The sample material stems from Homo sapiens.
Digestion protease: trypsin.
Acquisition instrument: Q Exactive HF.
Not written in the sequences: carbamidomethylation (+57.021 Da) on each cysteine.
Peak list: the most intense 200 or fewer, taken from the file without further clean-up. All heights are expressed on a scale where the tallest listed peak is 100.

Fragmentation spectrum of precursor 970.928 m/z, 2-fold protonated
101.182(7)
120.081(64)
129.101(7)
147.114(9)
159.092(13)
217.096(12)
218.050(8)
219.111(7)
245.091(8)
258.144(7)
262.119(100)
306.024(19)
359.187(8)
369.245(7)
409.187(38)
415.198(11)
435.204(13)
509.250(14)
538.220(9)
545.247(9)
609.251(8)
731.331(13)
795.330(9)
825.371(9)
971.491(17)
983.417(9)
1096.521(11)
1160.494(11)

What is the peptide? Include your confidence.
- FNFASDVLDHWADM(ox)EK	very strong

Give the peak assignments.
262.119 = b2 | 120.081 = imm. F | 409.187 = b3 | 731.331 = y12 2+ | 159.092 = imm. W | 1160.494 = y9 | 983.417 = y8-CH4SO | 147.114 = y1 | 795.330 = y6 | 538.220 = y4 | 245.091 = b2-NH3 | 609.251 = y5 | 129.101 = y1-H2O | 219.111 = internal-FA | 258.144 = y2-H2O

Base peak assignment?
m/z 262.119 corresponds to b2, i.e. the first 2 residues (FN), charge 1+.